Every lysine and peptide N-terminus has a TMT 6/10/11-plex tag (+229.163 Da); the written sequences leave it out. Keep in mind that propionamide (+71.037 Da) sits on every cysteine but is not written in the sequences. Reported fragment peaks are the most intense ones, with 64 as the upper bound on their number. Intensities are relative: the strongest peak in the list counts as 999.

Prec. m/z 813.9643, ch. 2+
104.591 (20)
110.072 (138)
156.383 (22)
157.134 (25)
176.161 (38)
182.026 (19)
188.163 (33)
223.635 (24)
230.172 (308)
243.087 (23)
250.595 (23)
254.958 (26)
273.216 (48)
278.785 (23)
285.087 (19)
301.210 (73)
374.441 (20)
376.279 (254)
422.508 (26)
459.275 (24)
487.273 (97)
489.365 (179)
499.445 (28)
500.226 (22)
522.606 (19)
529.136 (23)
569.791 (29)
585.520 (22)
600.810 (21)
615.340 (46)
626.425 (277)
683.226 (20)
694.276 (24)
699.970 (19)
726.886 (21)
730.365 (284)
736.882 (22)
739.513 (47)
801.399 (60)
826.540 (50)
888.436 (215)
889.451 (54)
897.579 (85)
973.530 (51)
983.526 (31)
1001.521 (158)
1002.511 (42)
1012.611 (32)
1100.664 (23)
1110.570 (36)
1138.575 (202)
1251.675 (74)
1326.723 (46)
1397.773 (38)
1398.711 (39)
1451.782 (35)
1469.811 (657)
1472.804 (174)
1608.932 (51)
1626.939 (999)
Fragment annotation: y1 = 376.28, y2 = 489.37, y3 = 626.43, y4 = 739.51, y5 = 826.54, y6 = 897.58, y7 = 1012.61, y10 = 1326.72, b1 = 301.21, b3 = 487.27, b4 = 615.34, b5 = 730.37, b6 = 801.40, b7 = 888.44, b8 = 1001.52, b9 = 1138.58, b9++ = 569.79, b10 = 1251.68, b8-H2O = 983.53, a1 = 273.22, a3 = 459.28, a8 = 973.53, p = 1626.94, H immonium = 110.07, intact tag = 230.17
Possible identities:
1. AGEQDASIHLK - 0.99
PTMs: only the fixed ones; Molecular formula: C65[13C]8H121N17[15N]2O22; Theoretical neutral mass: 1625.9143 Da; Mass error: -0.1 ppm; Explained intensity: 69%; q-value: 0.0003; Order taken from the database: G2-E3

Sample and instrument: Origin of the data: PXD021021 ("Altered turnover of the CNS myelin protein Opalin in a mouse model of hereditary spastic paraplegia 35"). Sample organism: Mus musculus. Sample details: material: brain myelin; mixed conditions: wild type and FA2H knockout at 6, 13 and 17 months. Enzymatic digestion was performed using trypsin. The instrument used was LTQ Orbitrap Velos. The peak lists were processed by MaxQuant, which moves fragments of known charge to their 1+ m/z.